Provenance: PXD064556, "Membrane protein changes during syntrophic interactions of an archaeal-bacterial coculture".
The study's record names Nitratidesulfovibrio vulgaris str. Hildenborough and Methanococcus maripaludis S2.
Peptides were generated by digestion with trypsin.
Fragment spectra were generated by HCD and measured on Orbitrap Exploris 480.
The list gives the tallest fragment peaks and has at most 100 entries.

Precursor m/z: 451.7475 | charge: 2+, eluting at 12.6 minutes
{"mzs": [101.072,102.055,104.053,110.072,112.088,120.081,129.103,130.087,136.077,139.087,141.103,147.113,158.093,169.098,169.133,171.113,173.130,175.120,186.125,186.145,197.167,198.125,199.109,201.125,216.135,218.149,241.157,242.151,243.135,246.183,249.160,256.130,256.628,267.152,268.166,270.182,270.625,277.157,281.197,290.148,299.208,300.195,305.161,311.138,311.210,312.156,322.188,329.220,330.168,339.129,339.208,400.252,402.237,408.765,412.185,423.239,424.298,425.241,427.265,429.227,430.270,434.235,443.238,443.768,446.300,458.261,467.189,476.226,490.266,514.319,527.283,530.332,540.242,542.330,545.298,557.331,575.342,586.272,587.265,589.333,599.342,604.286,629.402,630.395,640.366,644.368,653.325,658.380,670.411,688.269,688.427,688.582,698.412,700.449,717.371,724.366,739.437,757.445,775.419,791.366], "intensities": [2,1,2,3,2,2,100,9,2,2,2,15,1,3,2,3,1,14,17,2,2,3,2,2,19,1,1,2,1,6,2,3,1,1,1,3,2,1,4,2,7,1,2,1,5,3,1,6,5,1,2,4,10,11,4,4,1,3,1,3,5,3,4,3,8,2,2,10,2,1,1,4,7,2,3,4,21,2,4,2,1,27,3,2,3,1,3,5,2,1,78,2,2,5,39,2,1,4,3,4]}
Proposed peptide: GKIQWDR (confidence 0.99)
Molecular formula: C40H63N13O11
Monoisotopic mass: 901.4770 Da
Explained intensity: 24%
Bond coverage: 6 of 6
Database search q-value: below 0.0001
From protein: Smr family protein (DVU_2331, Q729L9)
Protein positions: 394-400
Order taken from the database: none
Peak assignments: 101.072 [immonium Q], 112.088 [immonium R-NH3], 158.093 [y1-NH3], 169.098 [b2-NH3], 175.120 [y1], 186.125 [b2], 281.197 [b3-H2O], 290.148 [y2], 299.208 [b3], 423.239 [y6^2+], 427.265 [b4], 443.238 [precursor-NH3^2+], 476.226 [y3], 586.272 [y4-H2O], 587.265 [y4-NH3], 604.286 [y4], 717.371 [y5]
Probably co-isolated: SKIESLVK (2+), giving 147.113 [y1], 216.135 [b2], 246.183 [y2], 329.220 [b3], 446.300 [y4], 458.261 [b4], 545.298 [b5], 575.342 [y5], 658.380 [b6], 688.427 [y6], 757.445 [b7]